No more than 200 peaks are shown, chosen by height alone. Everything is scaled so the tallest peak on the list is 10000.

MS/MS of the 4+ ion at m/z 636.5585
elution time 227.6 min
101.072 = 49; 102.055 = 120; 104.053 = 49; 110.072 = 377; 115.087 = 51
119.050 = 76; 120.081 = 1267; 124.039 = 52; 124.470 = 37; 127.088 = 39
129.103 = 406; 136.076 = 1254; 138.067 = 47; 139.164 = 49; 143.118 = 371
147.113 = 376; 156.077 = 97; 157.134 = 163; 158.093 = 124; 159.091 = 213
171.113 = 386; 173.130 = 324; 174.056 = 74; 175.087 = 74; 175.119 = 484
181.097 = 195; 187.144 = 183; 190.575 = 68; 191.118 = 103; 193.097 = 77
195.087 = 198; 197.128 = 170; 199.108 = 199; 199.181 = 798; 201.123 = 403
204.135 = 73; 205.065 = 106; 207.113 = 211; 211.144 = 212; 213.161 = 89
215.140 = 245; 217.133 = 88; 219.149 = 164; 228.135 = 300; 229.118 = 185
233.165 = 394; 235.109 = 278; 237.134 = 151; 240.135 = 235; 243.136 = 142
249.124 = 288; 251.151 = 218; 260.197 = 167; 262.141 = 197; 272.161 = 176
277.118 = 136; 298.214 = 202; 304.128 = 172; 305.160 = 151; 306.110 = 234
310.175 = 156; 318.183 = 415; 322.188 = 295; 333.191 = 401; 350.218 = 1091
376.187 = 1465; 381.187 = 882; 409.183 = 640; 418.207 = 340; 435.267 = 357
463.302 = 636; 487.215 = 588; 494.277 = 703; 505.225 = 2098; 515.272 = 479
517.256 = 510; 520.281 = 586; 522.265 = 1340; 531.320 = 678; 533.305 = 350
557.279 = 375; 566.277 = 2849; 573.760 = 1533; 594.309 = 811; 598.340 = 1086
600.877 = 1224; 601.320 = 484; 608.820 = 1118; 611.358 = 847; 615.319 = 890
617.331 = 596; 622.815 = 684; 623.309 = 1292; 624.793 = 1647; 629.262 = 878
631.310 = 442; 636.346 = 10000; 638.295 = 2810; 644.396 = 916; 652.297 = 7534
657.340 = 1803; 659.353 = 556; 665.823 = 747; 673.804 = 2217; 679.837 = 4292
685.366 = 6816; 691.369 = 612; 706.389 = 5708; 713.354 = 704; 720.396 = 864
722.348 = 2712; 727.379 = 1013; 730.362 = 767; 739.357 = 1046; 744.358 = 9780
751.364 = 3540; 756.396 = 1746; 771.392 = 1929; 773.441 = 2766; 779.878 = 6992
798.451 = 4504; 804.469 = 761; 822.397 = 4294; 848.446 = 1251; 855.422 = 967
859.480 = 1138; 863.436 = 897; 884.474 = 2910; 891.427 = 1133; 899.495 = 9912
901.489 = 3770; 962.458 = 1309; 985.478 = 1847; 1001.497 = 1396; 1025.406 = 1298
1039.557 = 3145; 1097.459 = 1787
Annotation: immonium E at 102.055, immonium H at 110.072, immonium F at 120.081, y1-H2O at 129.103, immonium Y at 136.076, y1 at 147.113, b2 at 213.161, y2 at 262.141, AVF internal at 318.183, b3 at 350.218, y3 at 376.187, b4 at 463.302, y4-H2O at 487.215, y4 at 505.225, b10-H2O²⁺ at 557.279, b10²⁺ at 566.277, b11²⁺ at 622.815, b17³⁺ at 631.310, y5 at 652.297, b12²⁺ at 679.837, b13²⁺ at 744.358, y6 at 751.364, b14²⁺ at 779.878, y7 at 822.397
Peptide matches:
  LVHLSEAEHDLNEAYAVFENDK 99%
Modified residues: none; Formula: C112H167N29O39; Calculated monoisotopic mass: 2542.1976 Da; Mass error: +2.9 ppm; Explained intensity: 31%; Species: Toxoplasma gondii; Precursor neutral mass: 2542.205 Da
Likely also present: GHVDILAPTVQELAALEK/3 at m/z 635.36, with b2 at 195.087, b4 at 409.183, b5 at 522.265, y6 at 644.396, b7 at 706.389, y7 at 773.441

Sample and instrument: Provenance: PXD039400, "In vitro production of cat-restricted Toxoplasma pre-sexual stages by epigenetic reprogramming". Species in the dataset: Homo sapiens and Toxoplasma gondii RH. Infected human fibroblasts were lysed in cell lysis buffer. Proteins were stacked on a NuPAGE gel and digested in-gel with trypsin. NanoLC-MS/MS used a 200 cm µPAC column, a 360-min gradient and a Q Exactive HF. Experimental condition: strain: RH AP2XII-1 mAID / AP2XI-2 mAID; material: infected human foreskin fibroblast cells; genotype: AP2XII-1 and AP2XI-2 conditional double knockdown (auxin-inducible degron); treatment: indole-3-acetic acid (AP2 depletion); time: 48 h; medium: DMEM with 10% fetal bovine serum. Proteins were proteolysed with trypsin. Recorded on Q Exactive HF.